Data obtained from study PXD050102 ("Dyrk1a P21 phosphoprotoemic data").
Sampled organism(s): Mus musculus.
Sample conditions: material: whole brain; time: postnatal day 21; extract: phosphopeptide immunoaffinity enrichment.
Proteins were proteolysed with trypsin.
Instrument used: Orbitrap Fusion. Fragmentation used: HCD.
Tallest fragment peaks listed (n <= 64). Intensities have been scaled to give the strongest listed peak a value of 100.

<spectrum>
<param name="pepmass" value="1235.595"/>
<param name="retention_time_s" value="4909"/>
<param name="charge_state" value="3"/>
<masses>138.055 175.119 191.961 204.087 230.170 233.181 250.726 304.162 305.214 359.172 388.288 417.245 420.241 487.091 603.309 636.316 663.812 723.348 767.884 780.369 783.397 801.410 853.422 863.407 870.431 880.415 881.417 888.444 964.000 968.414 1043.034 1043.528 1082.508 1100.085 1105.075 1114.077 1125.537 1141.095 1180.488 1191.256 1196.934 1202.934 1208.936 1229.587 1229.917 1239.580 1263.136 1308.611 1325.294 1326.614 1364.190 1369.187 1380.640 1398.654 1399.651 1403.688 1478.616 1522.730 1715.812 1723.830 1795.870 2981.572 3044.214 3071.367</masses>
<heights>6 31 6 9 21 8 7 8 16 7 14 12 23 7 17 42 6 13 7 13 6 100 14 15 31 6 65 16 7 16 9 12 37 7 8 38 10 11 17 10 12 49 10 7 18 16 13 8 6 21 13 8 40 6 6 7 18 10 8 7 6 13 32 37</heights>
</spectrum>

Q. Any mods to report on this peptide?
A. Yes (a TMTpro tag on the N-terminus, a TMTpro tag on K16 and phosphorylation on S22).

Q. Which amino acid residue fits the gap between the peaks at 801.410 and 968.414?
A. Observed 167.004, residue mass 166.998, matched to serine (S) with phosphorylation.

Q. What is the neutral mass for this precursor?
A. 3703.763 Da, obtained as 3 × (m/z − 1.00728).

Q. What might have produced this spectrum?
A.
  [TMTpro]-DTDSGTPFNSPVSANK[TMTpro]PSNPDS[Phospho]PTGEIER (0.99)

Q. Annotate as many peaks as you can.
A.
y1	175.119
y2	304.162
y3	417.245
y5	603.309
y7	801.410
y8	968.414
y10	1180.488
y13	1478.616
b1	420.241
b3	636.316
b4	723.348
b5	780.369
b6	881.417
b8	1125.537
b9	1239.580
b10	1326.614
b12	1522.730
b16²⁺	1114.077
b19²⁺	1263.136
b21²⁺	1369.187
y7-H2O	783.397
y8-H3PO4	870.431
y10-H3PO4	1082.508
y13-H3PO4	1380.640
y15-H3PO4²⁺	964.000
y17-H3PO4²⁺	1043.034
y19-H3PO4²⁺	1141.095
b6-H2O	863.407
b10-H2O	1308.611
b16-H2O²⁺	1105.075
b22-H3PO4²⁺	1403.688
a6	853.422
p-H3PO4³⁺	1202.934
p-H2O³⁺	1229.587
p-NH3³⁺	1229.917
internal PFN	359.172
whole tag	305.214
y17-H3PO4²⁺+i	1043.528

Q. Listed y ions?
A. y1, y2, y3, y5, y7, y8, y10 and y13.

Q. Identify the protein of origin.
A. Poly(A) polymerase gamma (Papolg, Q6PCL9), residues 535 to 563.

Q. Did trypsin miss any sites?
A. No missed sites.

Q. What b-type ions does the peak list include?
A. b1, b3, b4, b5, b6, b8, b9, b10, b12, b16, b19 and b21.